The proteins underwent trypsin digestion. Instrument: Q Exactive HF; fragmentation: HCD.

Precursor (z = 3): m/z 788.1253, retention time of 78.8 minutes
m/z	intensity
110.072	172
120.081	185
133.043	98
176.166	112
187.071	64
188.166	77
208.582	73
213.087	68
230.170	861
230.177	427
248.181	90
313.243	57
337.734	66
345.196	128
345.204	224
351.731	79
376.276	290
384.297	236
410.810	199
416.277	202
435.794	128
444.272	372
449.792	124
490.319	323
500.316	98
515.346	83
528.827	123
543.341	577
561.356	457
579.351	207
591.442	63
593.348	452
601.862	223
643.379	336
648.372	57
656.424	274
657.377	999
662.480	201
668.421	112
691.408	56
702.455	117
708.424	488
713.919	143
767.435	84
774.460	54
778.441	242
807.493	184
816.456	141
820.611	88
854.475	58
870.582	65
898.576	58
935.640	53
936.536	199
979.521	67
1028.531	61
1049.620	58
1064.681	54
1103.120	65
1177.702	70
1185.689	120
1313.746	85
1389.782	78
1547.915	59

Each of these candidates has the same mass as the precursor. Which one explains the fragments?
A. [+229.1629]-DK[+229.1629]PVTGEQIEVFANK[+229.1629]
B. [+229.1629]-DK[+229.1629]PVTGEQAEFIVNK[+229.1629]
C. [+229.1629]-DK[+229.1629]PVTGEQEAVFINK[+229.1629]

Answer A: [+229.1629]-DK[+229.1629]PVTGEQIEVFANK[+229.1629]. Matched b and y ions: 20 for A, 14 for B and 14 for C.

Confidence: 0.99
Marked peaks:
immonium F	120.081
internal GE	187.071
cleaved tag	230.170
b1	345.196
b2++	351.731
y1	376.276
b4++	449.792
y2	490.319
b5++	500.316
b6++	528.827
y3	561.356
b7++	593.348
b8-H2O++	648.372
b8++	657.377
b2	702.455
y4	708.424
b9++	713.919
b10++	778.441
y5	807.493
a4	870.582
b4	898.576
y6	936.536
y7	1049.620
b7	1185.689
b8	1313.746